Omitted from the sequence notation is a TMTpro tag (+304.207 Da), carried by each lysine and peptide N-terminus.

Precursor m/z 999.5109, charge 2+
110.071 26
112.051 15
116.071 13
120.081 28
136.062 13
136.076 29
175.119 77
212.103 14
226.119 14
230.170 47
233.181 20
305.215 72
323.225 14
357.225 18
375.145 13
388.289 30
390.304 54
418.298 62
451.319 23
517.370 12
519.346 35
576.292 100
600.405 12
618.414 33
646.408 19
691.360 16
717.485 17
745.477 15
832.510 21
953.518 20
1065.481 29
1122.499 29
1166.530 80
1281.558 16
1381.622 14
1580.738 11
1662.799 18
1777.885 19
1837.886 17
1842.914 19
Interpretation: LTVVDTPGYGDAINCR
Assignment confidence: 99%
Calculated monoisotopic mass: 1997.0213 Da
Error: -7.0 ppm
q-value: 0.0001
Protein: Septin-2 (SEPTIN2, Q15019)
Location: 97-112
Organism: Homo sapiens
Measured neutral mass: 1997.007 Da
Assignments:
110.071 26 unknown
112.051 15 unknown
116.071 13 unknown
120.081 28 unknown
136.062 13 unknown
136.076 29 immonium Y
175.119 77 y1
212.103 14 unknown
226.119 14 unknown
230.170 47 unknown
233.181 20 unknown
305.215 72 cleaved tag
323.225 14 unknown
357.225 18 unknown
375.145 13 y3-NH3
388.289 30 unknown
390.304 54 a1
418.298 62 b1
451.319 23 unknown
517.370 12 unknown
519.346 35 b2
576.292 100 y5
600.405 12 b3-H2O
618.414 33 b3
646.408 19 unknown
691.360 16 unknown
717.485 17 b4
745.477 15 unknown
832.510 21 b5
953.518 20 unknown
1065.481 29 y10
1122.499 29 unknown
1166.530 80 y11
1281.558 16 y12
1381.622 14 unknown
1580.738 11 y15
1662.799 18 unknown
1777.885 19 unknown
1837.886 17 unknown
1842.914 19 unknown

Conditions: The analysed material came from Homo sapiens. Experimental condition: strain: LNCaP; material: nuclear lysate. Cleaved with trypsin. MS instrument: Orbitrap Exploris 480 | fragmentation: HCD.